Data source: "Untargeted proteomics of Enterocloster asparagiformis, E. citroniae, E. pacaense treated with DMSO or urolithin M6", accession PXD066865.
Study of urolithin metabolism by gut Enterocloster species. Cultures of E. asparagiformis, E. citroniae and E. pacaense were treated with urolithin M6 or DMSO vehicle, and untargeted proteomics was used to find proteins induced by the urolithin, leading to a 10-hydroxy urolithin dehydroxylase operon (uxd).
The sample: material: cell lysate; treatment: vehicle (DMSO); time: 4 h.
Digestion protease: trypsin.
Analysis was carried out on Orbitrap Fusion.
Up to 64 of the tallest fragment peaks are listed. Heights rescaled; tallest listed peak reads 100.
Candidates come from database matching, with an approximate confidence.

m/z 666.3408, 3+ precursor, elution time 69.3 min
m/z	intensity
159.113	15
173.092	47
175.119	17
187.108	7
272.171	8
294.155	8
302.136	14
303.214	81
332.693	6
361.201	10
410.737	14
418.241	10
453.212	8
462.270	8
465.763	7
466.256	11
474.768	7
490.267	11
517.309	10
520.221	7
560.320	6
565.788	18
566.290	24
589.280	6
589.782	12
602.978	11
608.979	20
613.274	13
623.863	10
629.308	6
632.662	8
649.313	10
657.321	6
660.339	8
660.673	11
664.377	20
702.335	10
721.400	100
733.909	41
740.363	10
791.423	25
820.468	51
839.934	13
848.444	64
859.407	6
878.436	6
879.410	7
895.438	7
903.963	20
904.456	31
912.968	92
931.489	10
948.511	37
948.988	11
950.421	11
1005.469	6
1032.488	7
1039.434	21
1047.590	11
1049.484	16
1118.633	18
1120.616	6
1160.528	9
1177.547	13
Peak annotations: 175.12 y1, 303.21 y2, 418.24 y3, 517.31 y4, 664.38 y5, 332.69 y5^2, 721.40 y6, 361.20 y6^2, 820.47 y7, 410.74 y7^2, 474.77 y8^2, 1047.59 y9, 1118.63 y10, 623.86 y11^2, 733.91 y13^2, 791.42 y14^2, 848.44 y15^2, 912.97 y16^2, 608.98 y16^3, 632.66 y17^3, 173.09 b2, 302.14 b3, 950.42 b9, 1049.48 b10, 1177.55 b11, 589.28 b11^2, 465.76 y8-H2O^2, 466.26 y8-NH3^2, 839.93 y15-NH3^2, 903.96 y16-H2O^2, 904.46 y16-NH3^2, 1160.53 b11-NH3, 660.34 precursor-H2O^3, 462.27 YKAV internal, 490.27 FVDK internal, 660.67 precursor-H2O^3 M+1
Candidate sequences:
1. TAENDGYKAVQVGFVDKR 99%
Elemental formula: C87H137N25O29; Error: -0.4 ppm; Cleavages seen: 16 of 17; Measured neutral mass: 1996.001 Da; Order taken from the database: G6-Y7